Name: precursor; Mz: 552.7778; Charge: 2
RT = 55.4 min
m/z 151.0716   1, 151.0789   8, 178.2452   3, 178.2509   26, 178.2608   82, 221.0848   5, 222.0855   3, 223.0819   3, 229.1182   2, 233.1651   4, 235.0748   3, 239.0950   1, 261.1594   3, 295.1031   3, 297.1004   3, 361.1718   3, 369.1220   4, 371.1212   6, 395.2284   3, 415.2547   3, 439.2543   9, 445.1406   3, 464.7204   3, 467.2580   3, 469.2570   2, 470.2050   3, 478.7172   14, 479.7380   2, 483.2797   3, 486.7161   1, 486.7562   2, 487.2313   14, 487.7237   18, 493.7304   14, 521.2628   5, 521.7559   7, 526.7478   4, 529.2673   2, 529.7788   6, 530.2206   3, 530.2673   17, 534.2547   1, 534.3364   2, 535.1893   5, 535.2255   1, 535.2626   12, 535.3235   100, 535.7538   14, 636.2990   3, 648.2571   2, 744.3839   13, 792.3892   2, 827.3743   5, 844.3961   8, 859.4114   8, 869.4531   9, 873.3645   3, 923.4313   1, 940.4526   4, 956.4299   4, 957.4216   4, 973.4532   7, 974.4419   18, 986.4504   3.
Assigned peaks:
ion	m/z
y2-17	229.1182
a2	233.1651
b2	261.1594
y3	361.1718
b4	469.2570
b8-17^2+	478.7172
b8^2+	487.2313
y5	636.2990
b6	744.3839
y7-17	827.3743
y7	844.3961
b7	859.4114
y8-17	940.4526
b8-17	956.4299
b8	973.4532
Ranking: {"FIAHFQDNL": 0.99}
Molecular formula: C52H73N13O14; Calculated mass: 1103.5400 Da; Explained intensity: 18%; Bonds covered: 5 of 8; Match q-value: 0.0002; Taxon: Homo sapiens; Measured neutral mass: 1103.541 Da; Order not shown by the fragments: F1-I2, A3-H4, F5-Q6

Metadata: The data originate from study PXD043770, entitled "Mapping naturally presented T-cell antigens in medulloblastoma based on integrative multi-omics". Biological source: Homo sapiens. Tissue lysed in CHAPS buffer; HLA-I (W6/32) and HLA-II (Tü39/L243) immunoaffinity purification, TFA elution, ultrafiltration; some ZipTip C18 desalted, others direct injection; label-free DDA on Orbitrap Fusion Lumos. Conditions of this sample: material: brain tumor tissue; clinical group: medulloblastoma; extract: HLA class I immunoprecipitation (W6/32). Data were acquired on peptides that had not been treated with a protease. Spectra were recorded on Orbitrap Fusion Lumos using CID fragmentation.